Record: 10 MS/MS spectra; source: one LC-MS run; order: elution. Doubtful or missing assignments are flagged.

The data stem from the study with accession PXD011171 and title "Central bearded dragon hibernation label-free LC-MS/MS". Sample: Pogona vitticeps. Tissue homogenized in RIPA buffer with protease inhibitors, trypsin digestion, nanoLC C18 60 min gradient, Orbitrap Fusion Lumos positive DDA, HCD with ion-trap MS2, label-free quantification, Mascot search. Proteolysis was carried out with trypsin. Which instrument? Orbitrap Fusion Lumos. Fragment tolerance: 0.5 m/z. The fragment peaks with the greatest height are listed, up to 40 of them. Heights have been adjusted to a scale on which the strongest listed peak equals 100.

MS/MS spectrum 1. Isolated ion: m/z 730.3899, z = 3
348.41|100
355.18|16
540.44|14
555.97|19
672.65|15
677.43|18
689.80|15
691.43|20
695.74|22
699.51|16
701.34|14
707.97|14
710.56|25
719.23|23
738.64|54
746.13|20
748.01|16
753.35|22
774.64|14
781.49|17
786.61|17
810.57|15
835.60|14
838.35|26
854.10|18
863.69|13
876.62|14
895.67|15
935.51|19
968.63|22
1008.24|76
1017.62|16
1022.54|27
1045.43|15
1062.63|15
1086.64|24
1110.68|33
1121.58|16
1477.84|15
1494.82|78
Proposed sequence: IGRRPDQQQPQGEGKPIER
Conf.: very likely
Precursor mass error: +0.8 ppm
Peak identities: b6++ = 348.41 | b9++ = 540.44 | y10++ = 555.97 | b12-H2O++ or b18+++ = 672.65 | b6-H2O+ = 677.43 | y6+ = 699.51 | b13++ = 746.13 | y13++ = 748.01 | b14++ = 774.64 | y7-H2O+ = 810.57 | b15++ = 838.35 | y15++ = 854.10 | b18++ = 1008.24 | y10+ = 1110.68 | y13-NH3+ = 1477.84 | y13+ = 1494.82

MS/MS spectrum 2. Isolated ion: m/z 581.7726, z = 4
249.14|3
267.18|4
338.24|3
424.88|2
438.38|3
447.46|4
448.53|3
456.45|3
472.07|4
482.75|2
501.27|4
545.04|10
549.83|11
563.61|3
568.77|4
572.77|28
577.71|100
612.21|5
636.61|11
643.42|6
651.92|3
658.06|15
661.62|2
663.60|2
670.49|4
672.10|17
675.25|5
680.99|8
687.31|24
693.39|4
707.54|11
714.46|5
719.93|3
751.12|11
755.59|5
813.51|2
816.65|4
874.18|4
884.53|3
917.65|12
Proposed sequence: EHSHSDMSAAKERSPEEVAAR
Conf.: near certain
Precursor mass error: +0.1 ppm
Peak identities: b2-H2O+ = 249.14 | b2+ = 267.18 | y10++ = 572.77 | precursor-H2O++++ = 577.71 | y11++ = 636.61 | y18+++ = 658.06 | y12++ = 672.10 | b6-H2O+ = 675.25 | b6+ = 693.39 | y13++ = 707.54 | y14++ = 751.12 | y16++ = 874.18 | y17++ = 917.65

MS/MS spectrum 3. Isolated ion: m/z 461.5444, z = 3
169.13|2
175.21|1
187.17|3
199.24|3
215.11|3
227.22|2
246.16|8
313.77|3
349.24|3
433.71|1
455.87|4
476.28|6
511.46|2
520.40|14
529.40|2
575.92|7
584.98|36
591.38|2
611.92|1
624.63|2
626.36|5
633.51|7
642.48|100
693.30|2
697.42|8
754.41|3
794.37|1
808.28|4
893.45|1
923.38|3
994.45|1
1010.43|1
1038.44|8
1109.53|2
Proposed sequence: VDEERYDTEAR
Conf.: near certain
Precursor mass error: +0.3 ppm
Peak identities: a2+ = 187.17 | b2+ = 215.11 | y2+ = 246.16 | y4+ = 476.28 | y8++ = 520.40 | y9-H2O++ = 575.92 | y9++ = 584.98 | y5+ = 591.38 | y10-H2O++ = 633.51 | y10++ = 642.48 | y6+ = 754.41

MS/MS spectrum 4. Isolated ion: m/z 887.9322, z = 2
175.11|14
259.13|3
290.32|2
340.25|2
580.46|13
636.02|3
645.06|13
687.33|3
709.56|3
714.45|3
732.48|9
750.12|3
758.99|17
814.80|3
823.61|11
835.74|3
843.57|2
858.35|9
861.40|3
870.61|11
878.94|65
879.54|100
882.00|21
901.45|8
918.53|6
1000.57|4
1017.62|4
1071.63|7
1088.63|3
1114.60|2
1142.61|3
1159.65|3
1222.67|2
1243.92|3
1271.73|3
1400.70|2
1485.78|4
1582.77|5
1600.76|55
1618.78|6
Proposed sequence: EEVEEAAVGESAKRDR
Conf.: near certain
Precursor mass error: +0.3 ppm
Peak identities: y1+ = 175.11 | b2+ = 259.13 | y2+ = 290.32 | b3-H2O+ = 340.25 | y11++ = 580.46 | y12-H2O++ = 636.02 | y12++ = 645.06 | b6+ = 687.33 | y13++ = 709.56 | y6-H2O+ = 714.45 | y6+ = 732.48 | y14-H2O++ = 750.12 | y14++ = 758.99 | y15++ = 823.61 | y7-H2O+ = 843.57 | y7+ = 861.40 | precursor-H2O++ = 878.94 | y8-NH3+ = 901.45 | y8+ = 918.53 | y9-NH3+ = 1000.57 | y9+ = 1017.62 | y10-NH3+ = 1071.63 | y10+ = 1088.63 | y11-NH3+ = 1142.61 | y11+ = 1159.65 | y12-NH3+ = 1271.73 | y13-NH3+ = 1400.70 | b14+ = 1485.78 | b15-H2O+ = 1582.77 | b15+ = 1600.76

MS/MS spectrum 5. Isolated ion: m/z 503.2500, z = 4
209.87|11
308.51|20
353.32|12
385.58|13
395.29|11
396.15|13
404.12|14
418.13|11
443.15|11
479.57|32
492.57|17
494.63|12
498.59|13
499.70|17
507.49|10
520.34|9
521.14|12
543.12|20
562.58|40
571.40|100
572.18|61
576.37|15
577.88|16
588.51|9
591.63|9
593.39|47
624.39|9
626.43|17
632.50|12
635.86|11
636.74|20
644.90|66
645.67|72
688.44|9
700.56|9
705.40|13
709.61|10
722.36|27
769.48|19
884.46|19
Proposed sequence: HAVGNNEFGTVDHERLSK
Conf.: near certain
Precursor mass error: -0.3 ppm
Peak identities: y6++ = 385.58 | y8++ = 492.57 | y9++ = 543.12 | y10-H2O++ or y15-H2O+++ = 562.58 | y10++ = 571.40 | b6-NH3+ = 576.37 | b6+ = 593.39 | y5+ = 632.50 | y11++ = 644.90 | b7-NH3+ = 705.40 | y12++ = 709.61 | b7+ = 722.36 | y6+ = 769.48 | y7+ = 884.46

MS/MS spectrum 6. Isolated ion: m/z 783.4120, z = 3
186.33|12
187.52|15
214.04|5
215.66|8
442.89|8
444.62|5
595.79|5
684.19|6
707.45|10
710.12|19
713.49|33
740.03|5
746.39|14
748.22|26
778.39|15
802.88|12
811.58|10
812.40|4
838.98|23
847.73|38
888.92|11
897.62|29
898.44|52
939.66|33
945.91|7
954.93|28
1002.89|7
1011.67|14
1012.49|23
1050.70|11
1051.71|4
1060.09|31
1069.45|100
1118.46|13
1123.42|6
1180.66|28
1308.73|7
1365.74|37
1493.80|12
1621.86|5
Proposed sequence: LVNDLTAQKGKLQTENGEYAR
Conf.: near certain
Precursor mass error: +0.4 ppm
Peak identities: y14-H2O++ or y14-NH3++ = 802.88 | y14++ or b15-H2O++ = 811.58 | y16-H2O++ or y16-NH3++ = 888.92 | y8+ = 939.66 | y18++ = 1011.67 | y20++ = 1118.46 | y10+ = 1180.66 | y11+ = 1308.73 | y12+ = 1365.74 | y13+ = 1493.80 | y14+ = 1621.86

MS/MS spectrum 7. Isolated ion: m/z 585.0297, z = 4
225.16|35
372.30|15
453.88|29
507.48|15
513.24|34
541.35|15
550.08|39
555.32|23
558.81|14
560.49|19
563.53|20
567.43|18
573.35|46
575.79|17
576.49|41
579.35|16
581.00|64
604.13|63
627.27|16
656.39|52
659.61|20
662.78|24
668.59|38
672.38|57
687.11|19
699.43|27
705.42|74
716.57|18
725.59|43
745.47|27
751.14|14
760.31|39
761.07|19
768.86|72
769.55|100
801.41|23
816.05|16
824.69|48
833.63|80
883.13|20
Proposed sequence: SHFSNVESNESEEVRQFRR
Conf.: near certain
Precursor mass error: +0.1 ppm
Peak identities: b2+ = 225.16 | b3+ = 372.30 | y12+++ = 513.24 | b5-H2O+ = 555.32 | y8++ = 560.49 | b5+ = 573.35 | y9++ = 604.13 | y15+++ = 627.27 | y16+++ = 656.39 | y10-H2O++ = 659.61 | y10++ = 668.59 | b6+ = 672.38 | y17+++ = 705.42 | y11-H2O++ = 716.57 | y11++ = 725.59 | y5-NH3+ = 745.47 | y18+++ = 751.14 | y12++ = 768.86 | b7+ = 801.41 | y13++ = 833.63 | y14++ = 883.13

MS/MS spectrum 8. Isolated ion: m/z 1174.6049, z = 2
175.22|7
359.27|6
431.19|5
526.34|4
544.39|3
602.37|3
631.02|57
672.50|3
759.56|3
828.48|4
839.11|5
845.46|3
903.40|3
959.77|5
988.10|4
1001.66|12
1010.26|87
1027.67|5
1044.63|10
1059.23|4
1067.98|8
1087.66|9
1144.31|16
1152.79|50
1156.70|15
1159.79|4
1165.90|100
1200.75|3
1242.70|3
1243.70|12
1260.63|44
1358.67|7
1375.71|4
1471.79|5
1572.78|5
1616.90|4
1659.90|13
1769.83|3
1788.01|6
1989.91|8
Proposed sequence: TIDTLQSTLDSEAKSRNEAIR
Conf.: near certain
Precursor mass error: -1.1 ppm
Peak identities: y1+ = 175.22 | y3+ = 359.27 | b4+ = 431.19 | b5-H2O+ = 526.34 | b5+ = 544.39 | y5+ = 602.37 | y11++ = 631.02 | b6+ = 672.50 | b7+ = 759.56 | y7-NH3+ = 828.48 | y15++ = 839.11 | y7+ = 845.46 | y17++ = 959.77 | y18++ = 1010.26 | y9-NH3+ = 1027.67 | y9+ = 1044.63 | b20++ = 1087.66 | y10-NH3+ = 1156.70 | precursor-H2O++ = 1165.90 | y11-H2O+ = 1242.70 | y11-NH3+ = 1243.70 | y11+ = 1260.63 | y13-NH3+ = 1471.79 | y15-NH3+ = 1659.90 | y16-NH3+ = 1788.01 | b18+ = 1989.91

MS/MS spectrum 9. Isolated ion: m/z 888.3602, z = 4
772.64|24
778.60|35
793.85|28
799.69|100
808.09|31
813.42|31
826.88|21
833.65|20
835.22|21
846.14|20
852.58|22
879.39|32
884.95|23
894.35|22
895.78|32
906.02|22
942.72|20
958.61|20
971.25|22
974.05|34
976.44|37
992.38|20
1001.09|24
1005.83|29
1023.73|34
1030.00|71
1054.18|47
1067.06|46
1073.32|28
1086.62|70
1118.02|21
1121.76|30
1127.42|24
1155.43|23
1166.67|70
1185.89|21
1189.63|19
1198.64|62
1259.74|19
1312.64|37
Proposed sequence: C(+57.02)LC(+57.02)FSDENEPQC(+57.02)C(+57.02)M(+15.99)M(+15.99)DNWRPC(+57.02)QPLKSR
Conf.: toss-up
Peak identities: y18+++ = 799.69 | y13++ = 852.58 | b7-H2O+ = 894.35 | y15++ = 1005.83 | a9+ = 1127.42 | b9+ = 1155.43 | y18-H2O++ = 1189.63 | y18++ = 1198.64

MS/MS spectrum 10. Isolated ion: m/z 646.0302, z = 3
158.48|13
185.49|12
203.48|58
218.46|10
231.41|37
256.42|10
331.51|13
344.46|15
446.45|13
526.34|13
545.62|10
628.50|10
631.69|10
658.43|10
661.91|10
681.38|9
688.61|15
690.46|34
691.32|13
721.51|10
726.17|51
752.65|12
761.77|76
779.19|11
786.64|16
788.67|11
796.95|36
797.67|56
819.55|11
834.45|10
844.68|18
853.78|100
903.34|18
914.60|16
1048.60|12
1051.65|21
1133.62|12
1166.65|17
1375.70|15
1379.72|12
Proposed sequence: MVLAAAGGVDHKQLVDLAK
Conf.: near certain
Precursor mass error: +3.9 ppm
Peak identities: a2+ = 203.48 | y2+ = 218.46 | b2+ = 231.41 | y3+ = 331.51 | b3+ = 344.46 | y4+ = 446.45 | y5+ = 545.62 | y6+ = 658.43 | y12++ = 661.91 | y13++ = 690.46 | y14++ = 726.17 | y15-H2O++ or b9-H2O+ = 752.65 | y15++ = 761.77 | y7+ = 786.64 | y16++ = 796.95 | y17-H2O++ = 844.68 | y17++ = 853.78 | y18++ = 903.34 | y8+ = 914.60 | y9+ = 1051.65 | y10+ = 1166.65 | y13+ = 1379.72